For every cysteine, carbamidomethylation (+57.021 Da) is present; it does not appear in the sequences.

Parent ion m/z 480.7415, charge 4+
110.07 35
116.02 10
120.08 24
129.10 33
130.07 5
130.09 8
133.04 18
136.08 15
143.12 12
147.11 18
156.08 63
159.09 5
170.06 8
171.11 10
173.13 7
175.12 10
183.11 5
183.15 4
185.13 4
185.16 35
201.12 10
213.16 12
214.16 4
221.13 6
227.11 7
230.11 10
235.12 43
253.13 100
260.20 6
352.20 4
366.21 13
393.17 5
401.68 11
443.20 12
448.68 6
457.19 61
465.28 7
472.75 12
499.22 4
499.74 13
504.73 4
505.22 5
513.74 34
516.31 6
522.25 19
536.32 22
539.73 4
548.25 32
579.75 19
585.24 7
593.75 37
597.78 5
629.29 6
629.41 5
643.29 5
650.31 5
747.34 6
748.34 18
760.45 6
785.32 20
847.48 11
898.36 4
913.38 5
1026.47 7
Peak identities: y(1)+ (156.08) | y(2)+ (253.13) | y(3)+ (366.21) | y(4)+ (465.28) | y(5)+ (536.32) | b(6)+ (785.32) | b(6)++ (393.17) | b(7)+ (913.38) | b(7)++ (457.19) | b(8)+ (1026.47) | b(8)++ (513.74) | b(9)++ (593.75) | b(10)++ (643.29) | y(2)-H2O+ (235.12) | b(7)-NH3++ (448.68) | b(8)-H2O++ (504.73) | b(8)-NH3++ (505.22) | b(9)-NH3++ (585.24) | int. VA-CO (143.12) | int. VA (171.11) | int. VL-CO (185.16) | int. VL (213.16) | H immonium (110.07) | C(cam) immonium (133.04)
Top candidate: KTCEEHQLCVVAVLPH
Conf.: secure, 99%
Mods: only the fixed ones; Mass error: -1.3 ppm; Explained intensity: 58%; Organism: Mus musculus; Residues whose order the peaks leave open: K1-H6

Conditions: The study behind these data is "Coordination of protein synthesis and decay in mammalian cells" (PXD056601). The sample was taken from Mus musculus. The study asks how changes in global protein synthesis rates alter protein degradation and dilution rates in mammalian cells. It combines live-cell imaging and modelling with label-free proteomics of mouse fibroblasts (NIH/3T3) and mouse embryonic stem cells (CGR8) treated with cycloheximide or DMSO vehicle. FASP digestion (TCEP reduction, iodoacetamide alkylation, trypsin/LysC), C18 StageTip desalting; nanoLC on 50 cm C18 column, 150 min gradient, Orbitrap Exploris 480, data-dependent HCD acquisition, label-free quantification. Proteins were subjected to digestion with trypsin. Peptides were fragmented with HCD and the spectra were recorded on Orbitrap Exploris 480.